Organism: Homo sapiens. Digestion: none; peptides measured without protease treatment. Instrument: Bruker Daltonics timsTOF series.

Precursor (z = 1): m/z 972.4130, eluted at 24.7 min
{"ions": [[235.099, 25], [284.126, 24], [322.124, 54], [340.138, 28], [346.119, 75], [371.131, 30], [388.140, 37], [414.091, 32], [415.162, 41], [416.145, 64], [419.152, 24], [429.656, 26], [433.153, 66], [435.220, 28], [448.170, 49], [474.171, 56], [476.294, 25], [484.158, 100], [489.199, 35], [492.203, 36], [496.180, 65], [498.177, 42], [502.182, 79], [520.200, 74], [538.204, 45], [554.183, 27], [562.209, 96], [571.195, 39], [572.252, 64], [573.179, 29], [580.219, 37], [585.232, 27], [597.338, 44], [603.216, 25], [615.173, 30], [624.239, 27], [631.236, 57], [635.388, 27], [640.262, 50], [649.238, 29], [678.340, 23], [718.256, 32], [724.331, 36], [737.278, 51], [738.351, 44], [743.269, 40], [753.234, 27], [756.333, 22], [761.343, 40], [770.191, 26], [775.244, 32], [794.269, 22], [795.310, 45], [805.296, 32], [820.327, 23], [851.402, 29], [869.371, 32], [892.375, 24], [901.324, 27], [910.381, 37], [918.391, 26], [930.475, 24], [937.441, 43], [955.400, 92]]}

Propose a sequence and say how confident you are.
SEESSFSSL (near certain)

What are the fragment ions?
{"b(3)+": 346.119, "b(4)-H2O+": 415.162, "b(4)+": 433.153, "y(4)-H2O+": 435.220, "b(5)-H2O+": 502.182, "b(5)+": 520.200, "b(6)-H2O+": 649.238, "y(7)-H2O+": 738.351, "y(7)+": 756.333, "prec-NH3+": 955.400}

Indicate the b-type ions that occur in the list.
b3, b4 and b5.

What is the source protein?
Protein PRR14L (PRR14L, Q5THK1), residues 507 to 515.

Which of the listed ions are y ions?
y7.